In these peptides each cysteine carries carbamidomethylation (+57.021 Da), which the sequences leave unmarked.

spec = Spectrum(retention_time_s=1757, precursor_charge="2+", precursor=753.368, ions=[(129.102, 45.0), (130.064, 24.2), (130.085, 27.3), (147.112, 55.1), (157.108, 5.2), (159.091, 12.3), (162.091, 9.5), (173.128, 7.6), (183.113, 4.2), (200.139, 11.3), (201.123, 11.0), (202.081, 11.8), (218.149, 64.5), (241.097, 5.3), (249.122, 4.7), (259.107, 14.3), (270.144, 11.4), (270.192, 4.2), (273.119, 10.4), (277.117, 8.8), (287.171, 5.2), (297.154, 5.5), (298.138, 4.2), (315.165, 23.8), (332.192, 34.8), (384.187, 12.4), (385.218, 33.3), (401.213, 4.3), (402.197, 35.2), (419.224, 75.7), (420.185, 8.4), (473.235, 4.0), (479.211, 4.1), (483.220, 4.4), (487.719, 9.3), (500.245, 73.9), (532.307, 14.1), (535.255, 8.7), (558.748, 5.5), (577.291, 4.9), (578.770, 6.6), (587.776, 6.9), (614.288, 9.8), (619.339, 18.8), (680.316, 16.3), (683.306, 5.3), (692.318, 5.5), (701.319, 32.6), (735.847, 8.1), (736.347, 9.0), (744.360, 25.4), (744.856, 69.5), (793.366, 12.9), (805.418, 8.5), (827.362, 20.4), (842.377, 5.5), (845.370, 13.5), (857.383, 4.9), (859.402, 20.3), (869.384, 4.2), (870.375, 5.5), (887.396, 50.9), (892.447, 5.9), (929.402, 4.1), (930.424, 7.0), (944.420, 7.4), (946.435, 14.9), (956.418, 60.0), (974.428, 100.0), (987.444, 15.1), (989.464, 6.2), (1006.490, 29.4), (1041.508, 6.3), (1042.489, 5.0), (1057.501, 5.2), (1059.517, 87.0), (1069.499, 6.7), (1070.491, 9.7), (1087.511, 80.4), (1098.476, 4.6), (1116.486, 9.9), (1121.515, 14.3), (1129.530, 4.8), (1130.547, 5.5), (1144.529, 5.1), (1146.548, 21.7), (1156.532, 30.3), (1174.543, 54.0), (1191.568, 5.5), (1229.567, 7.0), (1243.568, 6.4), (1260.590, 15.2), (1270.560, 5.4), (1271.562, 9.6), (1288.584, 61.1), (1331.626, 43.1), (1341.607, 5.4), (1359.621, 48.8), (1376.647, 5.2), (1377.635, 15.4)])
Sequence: RLDDNSWSISNAK, confident, 99%
Modified residues: none
Chemical formula: C63H100N20O23
Theoretical neutral mass: 1504.7270 Da
Backbone bonds with an ion: 11 of 12
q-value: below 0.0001
Protein's organism: Flavobacterium johnsoniae
Observed mass: 1504.721 Da
Order not shown by the fragments: R1-L2
Identified fragments:
mz,ion
129.102,y1-H2O
130.085,y1-NH3
147.112,y1
159.091,immonium W
200.139,y2-H2O
201.123,y2-NH3
202.081,int(NS)
218.149,y2
270.192,b2
273.119,int(SNA)
315.165,y3-NH3
332.192,y3
385.218,b3
401.213,y4-H2O
402.197,y4-NH3
419.224,y4
483.220,b4-NH3
487.719,b8++
500.245,b4
532.307,y5
535.255,b9-H2O++
578.770,b10-H2O++
587.776,b10++
614.288,b5
619.339,y6
680.316,b12++
683.306,b6-H2O
701.319,b6
744.360,precursor-H2O++
744.856,precursor-NH3++
805.418,y7
859.402,a7
869.384,b7-H2O
870.375,b7-NH3
887.396,b7
892.447,y8
946.435,a8
956.418,b8-H2O
974.428,b8
989.464,y9-NH3
1006.490,y9
1059.517,a9
1069.499,b9-H2O
1070.491,b9-NH3
1087.511,b9
1121.515,y10
1146.548,a10
1156.532,b10-H2O
1174.543,b10
1260.590,a11
1271.562,b11-NH3
1288.584,b11
1331.626,y12-H2O
1341.607,b12-H2O
1359.621,b12

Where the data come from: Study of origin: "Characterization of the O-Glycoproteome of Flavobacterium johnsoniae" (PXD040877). Derived from Flavobacterium johnsoniae UW101. Sample details: strain: UW101; extract: SDS-PAGE gel bands, trypsin digest. Enzyme used for proteolysis: trypsin. Mass spectrometer: Orbitrap Fusion Lumos.